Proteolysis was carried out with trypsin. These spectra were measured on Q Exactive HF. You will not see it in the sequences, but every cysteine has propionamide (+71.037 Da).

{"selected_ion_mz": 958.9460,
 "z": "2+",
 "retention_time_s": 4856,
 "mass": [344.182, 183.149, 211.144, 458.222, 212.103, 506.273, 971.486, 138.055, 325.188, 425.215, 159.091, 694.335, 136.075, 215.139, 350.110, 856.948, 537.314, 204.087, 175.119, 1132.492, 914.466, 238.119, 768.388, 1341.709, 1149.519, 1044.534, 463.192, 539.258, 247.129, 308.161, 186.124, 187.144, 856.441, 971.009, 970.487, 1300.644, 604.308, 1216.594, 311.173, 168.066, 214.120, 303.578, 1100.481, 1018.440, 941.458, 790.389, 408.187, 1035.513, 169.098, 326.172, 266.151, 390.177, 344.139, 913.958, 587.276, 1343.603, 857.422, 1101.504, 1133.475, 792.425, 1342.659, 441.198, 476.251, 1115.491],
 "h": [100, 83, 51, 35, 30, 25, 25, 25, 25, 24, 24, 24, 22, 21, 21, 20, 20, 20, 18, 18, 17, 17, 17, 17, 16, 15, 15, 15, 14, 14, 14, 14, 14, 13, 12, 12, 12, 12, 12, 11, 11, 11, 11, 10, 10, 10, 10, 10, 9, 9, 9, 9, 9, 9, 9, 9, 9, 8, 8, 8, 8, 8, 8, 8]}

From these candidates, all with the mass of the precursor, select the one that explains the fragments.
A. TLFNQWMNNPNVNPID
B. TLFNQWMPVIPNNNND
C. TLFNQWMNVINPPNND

A fits best.

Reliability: 0.99
Peak labels: 344.182 = y3, 458.222 = y4, 325.188 = int. NPI, 425.215 = int. NPNV, 159.091 = immonium W, 215.139 = b2, 1132.492 = b9-NH3, 768.388 = y7, 1149.519 = b9, 247.129 = y2, 187.144 = a2, 604.308 = b5, 311.173 = int. PNV, 1018.440 = b8-NH3, 790.389 = b6, 326.172 = y3-H2O, 390.177 = int. FNQ, 441.198 = y4-NH3, 476.251 = b4